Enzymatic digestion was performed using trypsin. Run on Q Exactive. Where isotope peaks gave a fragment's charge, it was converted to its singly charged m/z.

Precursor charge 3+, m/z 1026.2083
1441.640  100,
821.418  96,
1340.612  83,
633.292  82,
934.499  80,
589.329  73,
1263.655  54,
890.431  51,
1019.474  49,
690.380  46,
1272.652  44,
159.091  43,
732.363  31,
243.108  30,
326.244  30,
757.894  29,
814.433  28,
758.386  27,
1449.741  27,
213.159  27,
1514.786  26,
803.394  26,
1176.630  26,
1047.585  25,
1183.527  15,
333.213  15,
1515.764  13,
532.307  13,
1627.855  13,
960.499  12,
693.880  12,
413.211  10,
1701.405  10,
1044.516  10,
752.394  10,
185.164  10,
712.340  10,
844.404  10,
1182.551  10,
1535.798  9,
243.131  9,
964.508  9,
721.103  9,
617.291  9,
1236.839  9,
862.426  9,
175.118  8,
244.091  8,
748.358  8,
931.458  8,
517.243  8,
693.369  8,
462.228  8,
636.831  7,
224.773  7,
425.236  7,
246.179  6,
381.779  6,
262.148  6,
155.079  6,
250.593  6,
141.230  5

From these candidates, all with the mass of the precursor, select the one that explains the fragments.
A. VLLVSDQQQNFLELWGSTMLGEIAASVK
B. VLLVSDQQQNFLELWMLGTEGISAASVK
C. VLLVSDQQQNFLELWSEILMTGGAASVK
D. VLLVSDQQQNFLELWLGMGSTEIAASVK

Answer: C (VLLVSDQQQNFLELWSEILMTGGAASVK).

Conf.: 99%
Annotated peaks:
159.091 → imm. W
185.164 → a2
213.159 → b2
243.108 → internal QN
243.131 → internal LE
244.091 → internal DQ
246.179 → y2
326.244 → b3
333.213 → y3
532.307 → y6
589.329 → y7
690.380 → y8
803.394 → y9-18
821.418 → y9
934.499 → y10
1047.585 → y11
1176.630 → y12
1263.655 → y13
1272.652 → b11
1449.741 → y14
1514.786 → b13
1627.855 → b14